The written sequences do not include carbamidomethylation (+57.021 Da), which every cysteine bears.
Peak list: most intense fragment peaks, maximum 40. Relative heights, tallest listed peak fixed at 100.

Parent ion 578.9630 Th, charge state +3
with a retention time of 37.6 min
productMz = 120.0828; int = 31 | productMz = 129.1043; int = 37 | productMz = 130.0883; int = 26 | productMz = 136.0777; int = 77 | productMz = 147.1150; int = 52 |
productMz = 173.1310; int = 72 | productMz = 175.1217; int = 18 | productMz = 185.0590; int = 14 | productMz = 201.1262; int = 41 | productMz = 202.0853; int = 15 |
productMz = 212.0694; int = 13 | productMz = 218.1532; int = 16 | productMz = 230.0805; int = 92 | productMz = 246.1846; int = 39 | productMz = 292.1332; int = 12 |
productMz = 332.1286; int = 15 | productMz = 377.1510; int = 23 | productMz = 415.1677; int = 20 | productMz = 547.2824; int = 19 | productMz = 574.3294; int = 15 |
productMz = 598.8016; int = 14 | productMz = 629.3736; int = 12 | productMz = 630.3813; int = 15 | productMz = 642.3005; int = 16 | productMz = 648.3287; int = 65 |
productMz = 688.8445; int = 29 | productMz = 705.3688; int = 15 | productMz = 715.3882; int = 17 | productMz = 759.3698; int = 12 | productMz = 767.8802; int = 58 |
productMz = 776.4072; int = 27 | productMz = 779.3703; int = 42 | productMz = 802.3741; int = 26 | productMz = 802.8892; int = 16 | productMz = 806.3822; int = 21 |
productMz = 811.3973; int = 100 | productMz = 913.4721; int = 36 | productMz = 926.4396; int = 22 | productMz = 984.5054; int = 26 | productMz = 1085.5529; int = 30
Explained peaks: y1 +K at 147.12, y2 +V at 246.18, y5 +AQE at 574.33, y6 +M at 705.37, y7 +A at 776.41, y8 +H at 913.47, y9 +A at 984.51, y10 +T at 1085.55, y12++ +YQ at 688.84, y14++ +GT at 767.88, y15++ +S at 811.40, b2 +IS at 201.13, y1-H2O at 129.10, y1-NH3 at 130.09, y11-NH3++ at 598.80, y15-NH3++ at 802.89, a2 at 173.13, internal YQ at 292.13, Y immonium at 136.08
Candidates, best first:
  ISGTYQTAHAMAQEVK | 99%
PTMs: none; Molecular formula: C74H119N21O25S; Error: +15.3 ppm; Matched intensity: 58%; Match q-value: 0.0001
Probably co-isolated: DNFMTAEEAK, 2+, precursor 578.26. Ions: y2 at 218.15, b2 at 230.08, b3 at 377.15, y5 at 547.28, y6 at 648.33, y7 at 779.37, y8 at 926.44

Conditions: Conditions of this sample: material: bacterial cells; medium: meat simulation medium; time: exponential growth phase. The proteins had been digested by trypsin. Instrument used: Q Exactive HF-X. Fragmentation used: HCD.